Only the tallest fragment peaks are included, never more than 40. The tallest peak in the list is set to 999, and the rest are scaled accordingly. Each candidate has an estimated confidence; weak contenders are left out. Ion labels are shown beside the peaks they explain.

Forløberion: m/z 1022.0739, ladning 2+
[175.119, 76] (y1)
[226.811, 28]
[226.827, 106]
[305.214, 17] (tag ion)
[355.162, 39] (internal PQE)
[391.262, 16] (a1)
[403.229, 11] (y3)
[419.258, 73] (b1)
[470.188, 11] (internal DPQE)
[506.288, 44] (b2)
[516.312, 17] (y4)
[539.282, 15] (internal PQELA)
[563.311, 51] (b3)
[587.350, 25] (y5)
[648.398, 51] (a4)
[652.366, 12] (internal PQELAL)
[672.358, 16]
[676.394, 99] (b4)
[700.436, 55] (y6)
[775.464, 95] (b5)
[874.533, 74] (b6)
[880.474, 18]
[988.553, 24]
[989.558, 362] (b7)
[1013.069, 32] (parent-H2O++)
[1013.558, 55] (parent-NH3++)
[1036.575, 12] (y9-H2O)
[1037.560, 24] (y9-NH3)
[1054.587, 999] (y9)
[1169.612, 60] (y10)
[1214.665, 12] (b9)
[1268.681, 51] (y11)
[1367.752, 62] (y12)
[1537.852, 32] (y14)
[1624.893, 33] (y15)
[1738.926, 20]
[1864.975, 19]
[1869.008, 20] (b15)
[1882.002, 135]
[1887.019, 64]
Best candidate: (tmtpro)-NSGIVVDPQELALLDR
Match probability: 99%
Modifications: a TMTpro tag on the N-terminus
Molecular formula: C83[13C]7H152N22[15N]2O29
Calculated monoisotopic mass: 2042.1333 Da
Precursor mass error: -0.0 ppm
Intensity explained: 85%
Bond coverage: 13 of 15
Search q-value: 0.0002
Organism: Bdellovibrio bacteriovorus
Order taken from the database: P8-Q9, L14-D15

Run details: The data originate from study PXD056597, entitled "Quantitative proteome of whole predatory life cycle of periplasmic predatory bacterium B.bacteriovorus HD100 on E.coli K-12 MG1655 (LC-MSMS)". The sample was prepared from Bdellovibrio bacteriovorus HD100. Conditions of this sample: strain: HD100 and K-12 MG1655; material: cell pellet; genotype: wild type; medium: Ca/HEPES buffer. The proteins were cleaved with trypsin. Instrument of acquisition: Orbitrap Fusion Lumos.